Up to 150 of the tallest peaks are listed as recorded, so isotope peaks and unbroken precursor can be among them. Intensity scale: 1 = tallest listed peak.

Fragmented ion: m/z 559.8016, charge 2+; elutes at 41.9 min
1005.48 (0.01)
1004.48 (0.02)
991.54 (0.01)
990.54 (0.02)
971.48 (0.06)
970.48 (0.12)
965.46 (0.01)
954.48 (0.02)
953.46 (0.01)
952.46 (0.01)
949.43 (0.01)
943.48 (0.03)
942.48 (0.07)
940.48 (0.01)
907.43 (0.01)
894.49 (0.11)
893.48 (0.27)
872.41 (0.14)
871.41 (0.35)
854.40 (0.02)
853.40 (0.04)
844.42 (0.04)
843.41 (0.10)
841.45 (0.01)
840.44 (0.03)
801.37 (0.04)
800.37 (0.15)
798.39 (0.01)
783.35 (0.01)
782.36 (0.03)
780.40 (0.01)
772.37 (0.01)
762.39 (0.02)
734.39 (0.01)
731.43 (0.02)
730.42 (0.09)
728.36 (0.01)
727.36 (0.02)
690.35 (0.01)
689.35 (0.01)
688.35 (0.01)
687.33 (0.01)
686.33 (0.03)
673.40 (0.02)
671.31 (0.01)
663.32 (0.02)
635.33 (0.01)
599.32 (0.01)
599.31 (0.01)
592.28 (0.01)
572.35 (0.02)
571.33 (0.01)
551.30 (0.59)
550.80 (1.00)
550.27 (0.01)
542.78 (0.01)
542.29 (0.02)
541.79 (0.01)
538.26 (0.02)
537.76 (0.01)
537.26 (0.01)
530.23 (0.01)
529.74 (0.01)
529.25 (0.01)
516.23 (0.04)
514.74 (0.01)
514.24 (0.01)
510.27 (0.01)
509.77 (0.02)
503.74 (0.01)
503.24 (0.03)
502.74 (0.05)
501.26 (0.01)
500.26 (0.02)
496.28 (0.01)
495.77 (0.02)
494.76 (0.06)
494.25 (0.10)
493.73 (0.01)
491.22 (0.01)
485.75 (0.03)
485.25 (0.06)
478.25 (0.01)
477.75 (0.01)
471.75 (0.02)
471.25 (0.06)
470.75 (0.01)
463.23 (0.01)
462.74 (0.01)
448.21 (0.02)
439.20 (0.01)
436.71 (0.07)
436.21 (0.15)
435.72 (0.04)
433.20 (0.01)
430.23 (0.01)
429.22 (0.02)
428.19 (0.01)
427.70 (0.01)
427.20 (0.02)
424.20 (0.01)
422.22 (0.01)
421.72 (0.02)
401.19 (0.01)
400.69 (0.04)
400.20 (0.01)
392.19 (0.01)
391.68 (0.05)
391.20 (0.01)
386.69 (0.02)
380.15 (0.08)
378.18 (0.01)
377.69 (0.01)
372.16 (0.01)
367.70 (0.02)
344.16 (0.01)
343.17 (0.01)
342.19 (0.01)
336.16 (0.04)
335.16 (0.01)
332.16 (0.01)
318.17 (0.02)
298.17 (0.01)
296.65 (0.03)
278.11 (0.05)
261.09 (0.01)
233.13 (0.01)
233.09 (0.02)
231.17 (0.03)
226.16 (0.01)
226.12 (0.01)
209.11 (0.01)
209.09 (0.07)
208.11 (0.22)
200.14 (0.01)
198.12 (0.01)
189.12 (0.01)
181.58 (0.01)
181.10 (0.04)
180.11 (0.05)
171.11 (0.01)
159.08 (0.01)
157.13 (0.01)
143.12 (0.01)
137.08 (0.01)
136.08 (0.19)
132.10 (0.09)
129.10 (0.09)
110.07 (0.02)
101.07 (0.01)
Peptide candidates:
* QPYGTRNAVL	0.99
Formula: C49H79N15O15
Intensity explained: 70%
Bond coverage: 7 of 9
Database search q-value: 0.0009
Taxon: Homo sapiens
Measured neutral mass: 1117.589 Da
Stretches of unproven order: R6-A8
Fragment ions:
101.07,a1
132.10,y1
136.08,immonium Y
137.08,immonium Y+i
143.12,AV-CO internal
159.08,GT internal
171.11,AV internal
198.12,a2
208.11,b2-H2O
209.09,b2-NH3
209.11,b2-H2O+i
226.12,b2
231.17,y2
342.19,RNA internal
343.17,b6-H2O^2
372.16,b3-NH3
400.20,b7-H2O^2
400.69,b7-NH3^2
401.19,b7-NH3^2+i
428.19,b4-H2O
429.22,GTRN internal
430.23,GTRN internal+i
435.72,b8-H2O^2
436.21,b8-NH3^2
436.71,b8-NH3^2+i
485.25,b9-H2O^2
485.75,b9-H2O^2+i
494.25,b9^2
494.76,b9^2+i
495.77,y9^2
496.28,y9^2+i
530.23,b5-NH3
550.80,parent-H2O^2
551.30,parent-H2O^2+i
572.35,y5
673.40,y6
686.33,b6-NH3
687.33,b6-NH3+i
730.42,y7
731.43,y7+i
800.37,b7-NH3
801.37,b7-NH3+i
871.41,b8-NH3
872.41,b8-NH3+i
893.48,y8
894.49,y8+i
970.48,b9-NH3
971.48,b9-NH3+i
990.54,y9
991.54,y9+i

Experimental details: The sample was taken from Homo sapiens. Tumor tissue or ascites cells lysed in detergent buffer, precleared on Protein A-Sepharose, HLA class I-peptide complexes immunoaffinity-enriched, peptides eluted with 1% TFA and C18 stage-tip purified; LC-MS/MS on Orbitrap Eclipse, searched against RNA-seq-derived noncoding database. Sample conditions: clinical group: metastatic ovarian cancer; extract: HLA class I immunopeptidome. These are peptides measured without any protease digest. Peptides were fragmented with HCD and the spectra were recorded on Orbitrap Eclipse.